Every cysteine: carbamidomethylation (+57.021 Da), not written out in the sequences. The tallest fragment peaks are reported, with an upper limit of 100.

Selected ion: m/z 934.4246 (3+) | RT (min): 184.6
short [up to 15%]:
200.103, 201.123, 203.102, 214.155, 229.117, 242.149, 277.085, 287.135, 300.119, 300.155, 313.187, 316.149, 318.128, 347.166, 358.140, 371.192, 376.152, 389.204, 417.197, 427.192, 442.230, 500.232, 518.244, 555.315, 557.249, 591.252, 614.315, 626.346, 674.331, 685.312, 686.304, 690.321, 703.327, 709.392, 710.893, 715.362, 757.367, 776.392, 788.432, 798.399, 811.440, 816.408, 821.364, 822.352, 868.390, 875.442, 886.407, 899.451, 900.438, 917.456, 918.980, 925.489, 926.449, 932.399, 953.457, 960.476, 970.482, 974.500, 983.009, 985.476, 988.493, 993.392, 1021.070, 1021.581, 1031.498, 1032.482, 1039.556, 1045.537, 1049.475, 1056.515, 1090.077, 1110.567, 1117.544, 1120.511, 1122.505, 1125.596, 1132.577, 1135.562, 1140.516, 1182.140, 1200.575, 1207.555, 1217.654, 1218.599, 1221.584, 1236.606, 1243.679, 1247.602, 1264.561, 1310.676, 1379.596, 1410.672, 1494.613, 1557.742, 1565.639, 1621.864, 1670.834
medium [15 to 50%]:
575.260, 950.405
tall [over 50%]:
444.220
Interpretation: TTDVTGQITAFTADDGSAVEM(+15.99)VMPGDR (confidence 80%); or TTDVTGQITAFTADDGSAVEMVM(+15.99)PGDR (confidence 15%)
The peaks do not settle the modification site.
Assigned peaks, taking the likeliest candidate: {"y3": 347.166, "y4": 444.220, "y6": 674.331, "y7": 821.364, "y8": 950.405, "y9": 1049.475, "y10": 1120.511, "y12": 1264.561, "y13": 1379.596, "y14": 1494.613, "b2": 203.102, "b3": 318.128, "b4": 417.197, "b5": 518.244, "b7": 703.327, "b8": 816.408, "b9": 917.456, "b10": 988.493, "b11": 1135.562, "b12": 1236.606, "y4-17": 427.192, "y7-64": 757.367, "y8-64": 886.407, "y8-18": 932.399, "y9-64": 985.476, "y10-64": 1056.515, "b3-18": 300.119, "b5-18": 500.232, "b7-18": 685.312, "b7-17": 686.304, "b8-18": 798.399, "b9-18": 899.451, "b10-18": 970.482, "b11-18": 1117.544, "b12-18": 1218.599, "a4": 389.204, "internal VT": 201.123, "internal QI-28": 214.155, "internal VE": 229.117, "internal QI": 242.149, "internal EM(+15.99)": 277.085, "internal TGQ": 287.135, "internal AVE": 300.155, "internal TDV": 316.149, "internal VEM(+15.99)-18": 358.140, "internal VEM(+15.99)": 376.152}

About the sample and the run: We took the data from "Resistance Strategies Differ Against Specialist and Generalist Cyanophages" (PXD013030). The proteins had been digested by trypsin. MS instrument: Q Exactive | fragmentation: HCD.